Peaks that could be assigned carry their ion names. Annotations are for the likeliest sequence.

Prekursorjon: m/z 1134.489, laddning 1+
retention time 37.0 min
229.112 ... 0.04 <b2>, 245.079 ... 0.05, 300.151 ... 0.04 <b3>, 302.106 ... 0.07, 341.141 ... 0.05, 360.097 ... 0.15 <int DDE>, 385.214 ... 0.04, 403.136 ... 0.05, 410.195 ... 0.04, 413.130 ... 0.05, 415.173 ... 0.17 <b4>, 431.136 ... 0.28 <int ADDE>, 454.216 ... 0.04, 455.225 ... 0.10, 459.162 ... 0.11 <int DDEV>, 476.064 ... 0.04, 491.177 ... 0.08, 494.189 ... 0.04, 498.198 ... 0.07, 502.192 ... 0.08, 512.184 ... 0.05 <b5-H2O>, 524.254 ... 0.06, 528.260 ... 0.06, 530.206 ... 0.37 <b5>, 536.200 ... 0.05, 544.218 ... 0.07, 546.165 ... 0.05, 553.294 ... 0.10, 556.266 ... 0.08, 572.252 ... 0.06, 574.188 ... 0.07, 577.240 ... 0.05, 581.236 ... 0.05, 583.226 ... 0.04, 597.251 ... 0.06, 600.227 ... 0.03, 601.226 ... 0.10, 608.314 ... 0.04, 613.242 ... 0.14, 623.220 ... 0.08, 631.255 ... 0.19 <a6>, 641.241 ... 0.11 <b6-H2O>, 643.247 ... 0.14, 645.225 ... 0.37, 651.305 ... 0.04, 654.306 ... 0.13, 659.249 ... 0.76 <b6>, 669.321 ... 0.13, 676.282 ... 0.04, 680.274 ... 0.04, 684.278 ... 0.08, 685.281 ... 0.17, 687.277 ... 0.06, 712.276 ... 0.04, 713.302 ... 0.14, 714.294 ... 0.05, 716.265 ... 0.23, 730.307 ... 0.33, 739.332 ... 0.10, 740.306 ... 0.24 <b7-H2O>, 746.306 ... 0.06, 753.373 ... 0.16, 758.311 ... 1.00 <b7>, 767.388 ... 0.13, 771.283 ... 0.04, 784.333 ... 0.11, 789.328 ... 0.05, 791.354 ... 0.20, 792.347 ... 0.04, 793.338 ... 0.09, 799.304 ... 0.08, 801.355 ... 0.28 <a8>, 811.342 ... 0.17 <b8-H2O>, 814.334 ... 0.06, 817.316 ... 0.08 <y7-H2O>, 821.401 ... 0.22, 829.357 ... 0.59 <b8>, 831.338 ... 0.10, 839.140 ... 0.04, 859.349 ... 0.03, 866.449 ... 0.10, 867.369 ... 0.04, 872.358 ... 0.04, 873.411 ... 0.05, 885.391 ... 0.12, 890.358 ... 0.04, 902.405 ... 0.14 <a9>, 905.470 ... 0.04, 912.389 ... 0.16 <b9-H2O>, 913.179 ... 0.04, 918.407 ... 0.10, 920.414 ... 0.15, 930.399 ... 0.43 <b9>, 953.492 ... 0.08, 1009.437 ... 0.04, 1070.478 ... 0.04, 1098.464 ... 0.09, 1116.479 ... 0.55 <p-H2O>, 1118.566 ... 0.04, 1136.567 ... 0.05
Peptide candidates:
* DIADDEVATW | near certain, 99%
Mods: none; Elemental formula: C49H71N11O20; Monoisotopic mass: 1133.4877 Da; Intensity explained: 48%; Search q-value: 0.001; Protein's organism: Homo sapiens; Order not fixed by the main ion series: D1-I2

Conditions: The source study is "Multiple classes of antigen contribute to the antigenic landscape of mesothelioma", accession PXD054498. The sample derives from Homo sapiens. Experimental condition: material: pleural effusion cells; clinical group: epithelioid malignant pleural mesothelioma; extract: HLA class I peptides (W6/32 immunoprecipitation). Digestion enzyme: none used. Instrument for these spectra: Bruker Daltonics timsTOF series.